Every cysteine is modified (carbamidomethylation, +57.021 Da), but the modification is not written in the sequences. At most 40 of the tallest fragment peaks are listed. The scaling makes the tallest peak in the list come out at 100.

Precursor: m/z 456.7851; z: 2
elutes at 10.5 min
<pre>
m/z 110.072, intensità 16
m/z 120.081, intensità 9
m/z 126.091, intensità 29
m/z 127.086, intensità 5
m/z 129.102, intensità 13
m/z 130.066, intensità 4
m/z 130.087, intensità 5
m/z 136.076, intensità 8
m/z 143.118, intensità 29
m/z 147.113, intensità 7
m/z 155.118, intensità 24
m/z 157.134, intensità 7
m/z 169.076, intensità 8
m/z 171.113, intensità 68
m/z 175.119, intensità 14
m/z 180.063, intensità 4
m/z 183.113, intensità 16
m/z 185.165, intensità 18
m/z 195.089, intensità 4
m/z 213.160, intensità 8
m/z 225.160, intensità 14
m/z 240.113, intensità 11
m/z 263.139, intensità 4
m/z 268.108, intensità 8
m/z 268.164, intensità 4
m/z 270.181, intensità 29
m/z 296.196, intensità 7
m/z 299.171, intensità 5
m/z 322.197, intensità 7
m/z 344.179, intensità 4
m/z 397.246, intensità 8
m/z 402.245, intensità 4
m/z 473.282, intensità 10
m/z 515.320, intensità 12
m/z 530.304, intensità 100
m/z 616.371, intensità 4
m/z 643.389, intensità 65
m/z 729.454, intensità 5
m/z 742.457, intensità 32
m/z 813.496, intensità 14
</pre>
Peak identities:
175.12,y1
402.25,y3
473.28,y4
530.30,y5
643.39,y6
322.20,y6++
742.46,y7
813.50,y8
171.11,b2
270.18,b3
143.12,a2
185.17,internal VL-CO
213.16,internal VL
299.17,internal GAK[+42.0106]
126.09,imm(K(ac)-NH3)
Sequence: VAVLGAK[+42.0106]GR
Probability: 99%
Could also be: none found
Modifications: acetylation on K7
Monoisotopic mass: 911.5553 Da
Mass error: +0.4 ppm
Backbone bonds with an ion: 7 of 8
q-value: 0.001
Protein match: 4-hydroxy-tetrahydrodipicolinate reductase (dapB, O86836)
Residues: 6-14
Protein's organism: Streptomyces coelicolor
Residues whose order the peaks leave open: K7-G8

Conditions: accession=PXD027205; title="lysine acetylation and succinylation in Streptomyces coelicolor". Taxon: Streptomyces coelicolor. Enzyme: trypsin. Fragmentation by HCD; spectra measured on Q Exactive HF-X.